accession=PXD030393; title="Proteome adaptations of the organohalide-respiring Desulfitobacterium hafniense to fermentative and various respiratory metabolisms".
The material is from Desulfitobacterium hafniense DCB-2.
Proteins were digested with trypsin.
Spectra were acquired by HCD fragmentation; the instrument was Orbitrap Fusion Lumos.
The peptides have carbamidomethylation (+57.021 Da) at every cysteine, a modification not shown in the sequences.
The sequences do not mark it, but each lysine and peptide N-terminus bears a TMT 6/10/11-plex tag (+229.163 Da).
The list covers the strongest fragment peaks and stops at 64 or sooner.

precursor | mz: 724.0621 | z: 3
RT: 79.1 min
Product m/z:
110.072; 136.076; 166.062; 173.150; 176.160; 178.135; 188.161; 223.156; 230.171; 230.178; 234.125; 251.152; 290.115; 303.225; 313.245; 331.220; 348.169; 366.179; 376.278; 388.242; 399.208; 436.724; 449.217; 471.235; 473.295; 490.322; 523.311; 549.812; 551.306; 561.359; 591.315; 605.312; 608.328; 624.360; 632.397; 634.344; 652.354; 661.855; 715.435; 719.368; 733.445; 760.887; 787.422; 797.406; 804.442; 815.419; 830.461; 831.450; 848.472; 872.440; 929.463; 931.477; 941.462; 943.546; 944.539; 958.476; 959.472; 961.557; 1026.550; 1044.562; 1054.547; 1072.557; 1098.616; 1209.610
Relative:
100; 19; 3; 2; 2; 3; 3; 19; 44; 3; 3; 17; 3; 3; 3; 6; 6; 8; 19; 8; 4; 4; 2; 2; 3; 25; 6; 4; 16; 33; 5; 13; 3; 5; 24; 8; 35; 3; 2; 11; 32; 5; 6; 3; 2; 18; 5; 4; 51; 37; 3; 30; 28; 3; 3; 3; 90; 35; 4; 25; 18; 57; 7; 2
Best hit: TGYTYGSLHLDTAANK 0.99
Modified residues: only the fixed ones
Theoretical neutral mass: 2169.1472 Da
Neutral mass: 2169.164 Da
What each peak is:
imm(H)	110.07
b7	959.47
b8	1072.56
y6	848.47
intact tag	230.17
b6	872.44
y7	961.56
b4	652.35
y3	561.36
y5	733.45
a7	931.48
b7-H2O	941.46
a8	1044.56
y2	490.32
y4	632.40
imm(Y)	136.08
LH-CO internal	223.16
y1	376.28
b5	815.42
b8-H2O	1054.55
LH internal	251.15
b3	551.31
b9++	605.31
b11++	719.37
HLD internal	366.18
b4-H2O	634.34
b2	388.24
y8	1098.62
b1	331.22
a5	787.42
a3	523.31
y6-H2O	830.46
a4	624.36
b12-H2O++	760.89
y8++	549.81
y6-NH3	831.45
y2-NH3	473.30
a1	303.23
y7-NH3	944.54
b10++	661.86
y7-H2O	943.55
b5-H2O	797.41
b9	1209.61
y5-H2O	715.44